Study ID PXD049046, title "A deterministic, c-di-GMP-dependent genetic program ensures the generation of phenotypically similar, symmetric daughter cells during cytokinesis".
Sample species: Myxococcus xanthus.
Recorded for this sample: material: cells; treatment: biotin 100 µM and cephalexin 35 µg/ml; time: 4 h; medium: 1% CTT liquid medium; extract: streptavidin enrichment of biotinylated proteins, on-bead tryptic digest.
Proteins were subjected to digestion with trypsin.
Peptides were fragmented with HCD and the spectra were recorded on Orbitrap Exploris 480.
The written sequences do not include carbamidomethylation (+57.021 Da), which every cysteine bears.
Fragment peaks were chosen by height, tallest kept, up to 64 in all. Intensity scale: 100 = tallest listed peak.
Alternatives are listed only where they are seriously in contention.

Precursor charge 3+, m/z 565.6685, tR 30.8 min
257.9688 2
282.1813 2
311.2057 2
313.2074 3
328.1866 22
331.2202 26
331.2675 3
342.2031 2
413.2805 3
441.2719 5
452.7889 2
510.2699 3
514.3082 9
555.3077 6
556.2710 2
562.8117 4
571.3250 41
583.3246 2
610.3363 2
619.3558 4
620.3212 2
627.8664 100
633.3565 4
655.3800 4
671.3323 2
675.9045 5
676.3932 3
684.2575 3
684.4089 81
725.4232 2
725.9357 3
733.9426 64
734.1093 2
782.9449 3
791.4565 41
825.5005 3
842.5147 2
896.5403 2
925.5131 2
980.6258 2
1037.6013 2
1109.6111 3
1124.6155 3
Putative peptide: LDVLLNNAGLIIDRR
Posterior probability: 0.99
Mods: none; Intensity explained: 86%; Neutral mass: 1693.984 Da
Annotation: y2 331.2202 | y7 842.5147 | y9^2 514.3082 | y10^2 571.3250 | y11^2 627.8664 | y12^2 684.4089 | y13^2 733.9426 | y14^2 791.4565 | b3 328.1866 | b4 441.2719 | y2-H2O 313.2074 | y7-NH3 825.5005 | y10-NH3 1124.6155 | y10-NH3^2 562.8117 | y11-NH3^2 619.3558 | y13-NH3^2 725.4232 | y14-NH3^2 782.9449 | IID internal 342.2031